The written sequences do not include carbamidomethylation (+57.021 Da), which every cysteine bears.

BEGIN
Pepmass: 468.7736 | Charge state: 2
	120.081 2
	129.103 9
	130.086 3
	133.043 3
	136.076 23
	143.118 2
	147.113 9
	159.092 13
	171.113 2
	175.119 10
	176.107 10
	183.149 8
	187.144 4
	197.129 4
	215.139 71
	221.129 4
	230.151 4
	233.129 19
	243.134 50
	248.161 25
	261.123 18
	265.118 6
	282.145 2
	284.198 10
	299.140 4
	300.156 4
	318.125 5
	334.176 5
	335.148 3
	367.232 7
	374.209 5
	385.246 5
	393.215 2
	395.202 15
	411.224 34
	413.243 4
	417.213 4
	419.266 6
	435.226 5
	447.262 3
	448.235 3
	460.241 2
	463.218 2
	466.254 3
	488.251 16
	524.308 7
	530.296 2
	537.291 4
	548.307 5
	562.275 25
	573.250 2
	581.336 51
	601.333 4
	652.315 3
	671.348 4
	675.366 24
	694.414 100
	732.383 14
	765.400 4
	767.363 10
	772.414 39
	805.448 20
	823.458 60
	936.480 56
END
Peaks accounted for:
147.113 y1 +K
248.161 y2 +T
411.224 y3 +Y
524.308 y4 +L
694.414 y6 +IG
823.458 y7 +E
243.134 b2 +IE
413.243 b4 +IG
129.103 y1-H2O
130.086 y1-NH3
230.151 y2-H2O
393.215 y3-H2O
805.448 y7-H2O
215.139 a2
385.246 a4
143.118 internal-IG-CO
171.113 internal-IG
265.118 internal-YT
282.145 internal-EIG-H2O
284.198 internal-IGL
300.156 internal-EIG
334.176 internal-GLY
435.226 internal-GLYT
447.262 internal-IGLY
136.076 imm Y
Candidate: IEIGLYTK (99%)
Modified residues: none
Formula: C44H73N9O13
Calculated monoisotopic mass: 935.5328 Da
Precursor mass error: -0.1 ppm
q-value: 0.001
Order not fixed by the main ion series: I3-G4

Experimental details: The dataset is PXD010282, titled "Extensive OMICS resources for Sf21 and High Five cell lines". Species in the dataset: Spodoptera frugiperda and Trichoplusia ni. The digesting enzyme was trypsin. Where isotope peaks gave a fragment's charge, it was converted to its singly charged m/z.